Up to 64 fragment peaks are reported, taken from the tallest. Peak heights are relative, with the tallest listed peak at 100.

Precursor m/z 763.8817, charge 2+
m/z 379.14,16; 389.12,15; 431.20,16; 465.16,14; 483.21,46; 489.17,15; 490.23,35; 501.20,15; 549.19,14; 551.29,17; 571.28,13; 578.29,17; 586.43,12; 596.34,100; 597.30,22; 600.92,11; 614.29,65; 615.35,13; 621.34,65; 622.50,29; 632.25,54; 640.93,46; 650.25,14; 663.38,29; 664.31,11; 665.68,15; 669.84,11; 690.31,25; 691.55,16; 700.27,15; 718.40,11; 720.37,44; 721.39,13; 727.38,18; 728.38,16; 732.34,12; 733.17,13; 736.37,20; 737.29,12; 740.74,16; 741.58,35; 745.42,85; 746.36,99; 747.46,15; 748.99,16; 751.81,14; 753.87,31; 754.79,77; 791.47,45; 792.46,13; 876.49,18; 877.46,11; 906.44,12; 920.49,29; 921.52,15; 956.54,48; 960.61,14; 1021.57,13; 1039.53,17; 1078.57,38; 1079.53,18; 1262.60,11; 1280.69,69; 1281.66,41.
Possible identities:
1. FVN[+0.9840]SGTEAVMTTIR (95%)
Formula: C65H107N17O23S
Share of listed intensity explained: 42%
Bonds covered: 10 of 13
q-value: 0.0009
Source protein: Glutamate-1-semialdehyde 2,1-aminomutase (hemL, A0A7W0C131)
Neutral mass: 1525.749 Da
Annotated peaks: 754.79 [parent-H2O^2+], 1280.69 [y12], 621.34 [y5], 640.93 [y12^2+], 791.47 [y7], 720.37 [y6], 1281.66 [y12 M+1], 1078.57 [y10], 490.23 [y4], 622.50 [y5 M+1], 920.49 [y8], 690.31 [y13^2+], 736.37 [b7], 1079.53 [y10 M+1], 431.20 [b4-H2O], 389.12 [y3], 489.17 [b5-NH3], 921.52 [y8 M+1], 1021.57 [y9], 721.39 [y6 M+1], 792.46 [y7 M+1], 906.44 [b9], 737.29 [b7 M+1], 718.40 [b7-H2O], 1262.60 [y12-H2O]

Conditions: Organism(s): Thermaerobacillus caldiproteolyticus. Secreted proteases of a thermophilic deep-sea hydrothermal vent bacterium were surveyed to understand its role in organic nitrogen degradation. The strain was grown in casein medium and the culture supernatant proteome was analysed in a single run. Experimental condition: strain: 1A02591; material: culture supernatant (secretome); medium: casein medium (0.3% casein, 0.2% yeast extract, artificial seawater, pH 7.5); time: 12 h growth at 55°C; extract: TCA/acetone precipitated proteins, trypsin digest; genome: JAEILW000000000. The enzyme used for digestion was trypsin. Fragment spectra were generated by CID and measured on LTQ Orbitrap Elite. Expect fragment mass errors of up to 0.5 m/z.